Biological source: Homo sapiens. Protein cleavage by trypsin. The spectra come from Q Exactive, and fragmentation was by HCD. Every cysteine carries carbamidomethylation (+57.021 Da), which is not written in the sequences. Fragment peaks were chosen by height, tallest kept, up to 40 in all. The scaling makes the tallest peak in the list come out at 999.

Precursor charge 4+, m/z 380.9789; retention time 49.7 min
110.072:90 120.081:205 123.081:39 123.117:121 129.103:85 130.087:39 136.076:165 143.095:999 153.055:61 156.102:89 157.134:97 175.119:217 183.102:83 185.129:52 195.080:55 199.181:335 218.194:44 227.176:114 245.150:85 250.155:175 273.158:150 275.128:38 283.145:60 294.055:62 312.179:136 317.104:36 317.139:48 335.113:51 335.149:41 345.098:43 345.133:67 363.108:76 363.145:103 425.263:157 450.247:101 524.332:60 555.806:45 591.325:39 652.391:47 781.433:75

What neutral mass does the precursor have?
1519.886 Da; that is (m/z − 1.00728) times 4.

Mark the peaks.
175.12,y1 +R
312.18,y2 +H
425.26,y3 +L
524.33,y4 +V
652.39,y5 +Q
781.43,y6 +E
555.81,y8^2 +SK(+114.04)
591.33,y9^2 +A
227.18,b2 +LL
199.18,a2
110.07,imm H

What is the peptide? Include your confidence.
{"LLLASK(+114.04)EQVLHR": "99%"}

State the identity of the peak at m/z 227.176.
The peak at m/z 227.176 is assigned to b2, which represents the first 2 residues (LL), charge 1+.

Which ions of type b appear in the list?
b2.

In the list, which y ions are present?
y1, y2, y3, y4, y5, y6, y8 and y9.